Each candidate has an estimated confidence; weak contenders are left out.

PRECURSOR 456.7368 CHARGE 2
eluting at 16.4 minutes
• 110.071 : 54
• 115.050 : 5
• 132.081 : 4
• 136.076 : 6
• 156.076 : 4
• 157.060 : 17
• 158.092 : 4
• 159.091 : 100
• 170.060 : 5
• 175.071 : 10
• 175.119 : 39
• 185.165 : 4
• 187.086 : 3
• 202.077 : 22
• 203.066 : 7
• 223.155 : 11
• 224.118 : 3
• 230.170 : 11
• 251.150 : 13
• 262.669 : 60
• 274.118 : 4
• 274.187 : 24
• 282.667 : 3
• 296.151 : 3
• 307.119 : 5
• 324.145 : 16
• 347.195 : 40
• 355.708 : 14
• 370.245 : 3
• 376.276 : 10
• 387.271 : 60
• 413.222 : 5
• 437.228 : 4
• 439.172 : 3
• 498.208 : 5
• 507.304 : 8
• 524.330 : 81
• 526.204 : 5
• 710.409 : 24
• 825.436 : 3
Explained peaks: 175.12 (y1 +R) | 274.19 (y2 +V) | 387.27 (y3 +I) | 524.33 (y4 +H) | 262.67 (y4^2+) | 710.41 (y5 +W) | 355.71 (y5^2+) | 825.44 (y6 +D) | 413.22 (y6^2+) | 203.07 (b2 +SD) | 526.20 (b4 +WH) | 158.09 (y1-NH3) | 370.25 (y3-NH3) | 507.30 (y4-NH3) | 347.20 (y5-NH3^2+) | 175.07 (a2) | 498.21 (a4) | 223.16 (int(HI-CO)) | 251.15 (int(HI)) | 296.15 (int(WH-CO)) | 324.15 (int(WH)) | 437.23 (int(WHI)) | 439.17 (int(DWH)) | 110.07 (H immonium) | 159.09 (W immonium)
Shortlist:
* SDWHIVR - 99%
Mods: none; Precursor mass error: -2.5 ppm; Explained intensity: 85%; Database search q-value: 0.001; From protein: Cyclic-phosphate processing Receiver domain-containing protein (EU348_14580, A0A411DPP4); Measured neutral mass: 911.459 Da

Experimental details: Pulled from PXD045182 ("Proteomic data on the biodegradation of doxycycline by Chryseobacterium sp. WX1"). The sample comes from Chryseobacterium sp. P567. Digestion was done with trypsin. Instrument: Orbitrap Exploris 480; fragmentation: HCD.